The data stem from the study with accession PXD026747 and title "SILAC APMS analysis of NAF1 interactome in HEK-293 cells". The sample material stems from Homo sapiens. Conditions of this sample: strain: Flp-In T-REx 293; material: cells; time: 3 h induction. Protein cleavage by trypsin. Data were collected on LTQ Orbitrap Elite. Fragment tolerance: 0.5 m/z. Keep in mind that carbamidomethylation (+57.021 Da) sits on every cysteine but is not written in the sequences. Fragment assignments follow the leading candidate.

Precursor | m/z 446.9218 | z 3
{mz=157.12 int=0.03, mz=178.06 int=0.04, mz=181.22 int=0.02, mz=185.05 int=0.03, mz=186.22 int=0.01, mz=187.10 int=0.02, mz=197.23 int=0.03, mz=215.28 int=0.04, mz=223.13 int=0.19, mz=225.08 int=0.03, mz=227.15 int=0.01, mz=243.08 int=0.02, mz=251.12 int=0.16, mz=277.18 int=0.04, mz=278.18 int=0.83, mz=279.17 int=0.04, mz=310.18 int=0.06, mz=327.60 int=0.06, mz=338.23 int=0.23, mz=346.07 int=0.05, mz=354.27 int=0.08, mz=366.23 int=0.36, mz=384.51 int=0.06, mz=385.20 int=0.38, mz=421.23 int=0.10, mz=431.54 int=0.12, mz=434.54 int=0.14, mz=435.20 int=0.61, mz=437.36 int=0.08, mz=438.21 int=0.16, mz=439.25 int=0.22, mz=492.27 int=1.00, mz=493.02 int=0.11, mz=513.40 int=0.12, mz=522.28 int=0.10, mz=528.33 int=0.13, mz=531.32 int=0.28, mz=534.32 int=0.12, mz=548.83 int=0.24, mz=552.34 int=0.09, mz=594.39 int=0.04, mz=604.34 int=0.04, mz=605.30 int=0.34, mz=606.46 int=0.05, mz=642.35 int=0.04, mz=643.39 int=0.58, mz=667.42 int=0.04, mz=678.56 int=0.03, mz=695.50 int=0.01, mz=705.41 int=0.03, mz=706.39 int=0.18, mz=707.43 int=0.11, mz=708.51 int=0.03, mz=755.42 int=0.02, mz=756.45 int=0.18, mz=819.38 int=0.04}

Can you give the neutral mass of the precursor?
Evaluating 3 × (m/z − 1.00728) gives 1337.744 Da.

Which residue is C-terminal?
R, that is, arginine.

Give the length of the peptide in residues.
It contains 11 residues.

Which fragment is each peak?
y8^2 492.27 | y2 278.18 | y6^2 385.20 | y9^3 366.23 | y10^2 605.30 | b9^2 531.32 | y9^2 548.83 | b3-H2O 338.23 | b4-H2O 439.25 | b9-H2O^2 522.28 | b5-H2O 552.34 | y5^2 327.60 | b6-H2O 667.42 | a2 215.28 | y3^2 197.23 | b2-H2O 225.08 | y1 181.22 | b2 243.08

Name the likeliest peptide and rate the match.
ELLTLDEK[+4.0251]DPR[+6.0201] (0.99)

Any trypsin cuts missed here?
No, none.

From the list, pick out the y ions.
y1, y2, y3, y5, y6, y8, y9 and y10.

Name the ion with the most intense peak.
m/z 492.27 is identified as y8^2, representing the last 8 residues (TLDEKDPR), charge 2+.